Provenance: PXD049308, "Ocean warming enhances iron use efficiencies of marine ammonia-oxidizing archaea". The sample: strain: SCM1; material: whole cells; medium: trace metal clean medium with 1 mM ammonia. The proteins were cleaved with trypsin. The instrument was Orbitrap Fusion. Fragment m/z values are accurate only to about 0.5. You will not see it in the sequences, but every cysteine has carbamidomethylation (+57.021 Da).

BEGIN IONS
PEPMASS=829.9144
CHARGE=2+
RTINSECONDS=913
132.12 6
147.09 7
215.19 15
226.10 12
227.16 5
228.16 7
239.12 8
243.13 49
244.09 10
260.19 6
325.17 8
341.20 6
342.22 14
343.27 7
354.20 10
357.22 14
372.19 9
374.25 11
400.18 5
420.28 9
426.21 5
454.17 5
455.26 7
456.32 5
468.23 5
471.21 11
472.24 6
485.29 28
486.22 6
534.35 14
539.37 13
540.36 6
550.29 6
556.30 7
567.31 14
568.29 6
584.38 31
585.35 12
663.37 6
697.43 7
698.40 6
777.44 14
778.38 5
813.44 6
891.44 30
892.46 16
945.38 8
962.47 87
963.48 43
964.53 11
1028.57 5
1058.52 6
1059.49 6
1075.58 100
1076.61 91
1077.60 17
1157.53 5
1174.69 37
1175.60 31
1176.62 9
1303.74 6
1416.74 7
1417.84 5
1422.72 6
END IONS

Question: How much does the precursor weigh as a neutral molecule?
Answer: Result 1657.814 Da; calc: (m/z − 1.00728) × 2.

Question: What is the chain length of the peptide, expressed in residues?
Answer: Number of residues: 14.

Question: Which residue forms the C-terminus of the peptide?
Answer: Lysine [K].

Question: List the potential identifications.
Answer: IENQVIANNENCLK
Reliability: 0.99

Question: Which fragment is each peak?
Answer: 147.09 (y1 +K) | 260.19 (y2 +L) | 420.28 (y3 +C) | 534.35 (y4 +N) | 663.37 (y5 +E) | 777.44 (y6 +N) | 891.44 (y7 +N) | 962.47 (y8 +A) | 1075.58 (y9 +I) | 1174.69 (y10 +V) | 1416.74 (y12 +NQ) | 243.13 (b2 +IE) | 357.22 (b3 +N) | 485.29 (b4 +Q) | 584.38 (b5 +V) | 697.43 (b6 +I) | 945.38 (y8-NH3) | 1058.52 (y9-NH3) | 1157.53 (y10-NH3) | 468.23 (b4-NH3) | 567.31 (b5-NH3) | 215.19 (a2) | 556.30 (a5) | 486.22 (b4+i) | 568.29 (b5-NH3+i) | 585.35 (b5+i) | 778.38 (y6+i) | 892.46 (y7+i) | 963.48 (y8+i) | 1175.60 (y10+i) | 1417.84 (y12+i)

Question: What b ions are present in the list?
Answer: b2, b3, b4, b5 and b6.

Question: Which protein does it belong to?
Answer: Hydroxypyruvate reductase (Nmar_1111, A9A4M9), residues 267 to 280.

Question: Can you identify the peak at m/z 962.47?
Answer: The peak at m/z 962.47 is the ion y8, which here means the last 8 residues (ANNENCLK), charge 1+.

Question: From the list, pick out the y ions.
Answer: y1, y2, y3, y4, y5, y6, y7, y8, y9, y10 and y12.